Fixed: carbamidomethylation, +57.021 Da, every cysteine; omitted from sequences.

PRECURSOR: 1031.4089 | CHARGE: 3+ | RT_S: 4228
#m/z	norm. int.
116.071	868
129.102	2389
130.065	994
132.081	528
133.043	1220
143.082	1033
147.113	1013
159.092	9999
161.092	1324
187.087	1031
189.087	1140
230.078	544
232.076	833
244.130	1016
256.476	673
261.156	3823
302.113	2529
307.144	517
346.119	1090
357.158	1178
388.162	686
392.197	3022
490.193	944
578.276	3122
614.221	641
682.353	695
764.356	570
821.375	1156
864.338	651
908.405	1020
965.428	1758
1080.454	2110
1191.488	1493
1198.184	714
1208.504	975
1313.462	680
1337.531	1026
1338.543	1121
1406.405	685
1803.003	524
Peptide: STWDNDNDKFEGN[Deamidated]CAEQDGSGWWMNK
Chance of being right: 30%
Other contenders: STWDNDN[Deamidated]DKFEGNCAEQDGSGWWMNK (prob. 25%); STWDN[Deamidated]DNDKFEGNCAEQDGSGWWMNK (prob. 20%); STWDNDNDKFEGNCAEQ[Deamidated]DGSGWWMNK (prob. 15%)
The site of the modification is ambiguous.
Protein's organism: Homo sapiens
Measured neutral mass: 3091.205 Da
Peak labels for the first candidate: 129.102 -> y1-H2O, 133.043 -> C(cam) immonium, 147.113 -> y1, 159.092 -> W immonium, 161.092 -> a2, 189.087 -> b2, 230.078 -> internal DN, 232.076 -> internal CA, 244.130 -> y2-NH3, 261.156 -> y2, 302.113 -> internal WD, 357.158 -> b3-H2O, 388.162 -> internal GSGW, 392.197 -> y3, 490.193 -> b4, 578.276 -> y4, 764.356 -> y5, 821.375 -> y6, 908.405 -> y7, 965.428 -> y8, 1080.454 -> y9, 1191.488 -> y10-NH3, 1208.504 -> y10

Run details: Organism: Homo sapiens. The sample: clinical group: histologically normal; time: adult; material: gallbladder; extract: basic reversed-phase peptide fractionation; method: basic reversed-phase fractionation, LTQ Orbitrap Elite; fraction: 05. Dissociation method: HCD.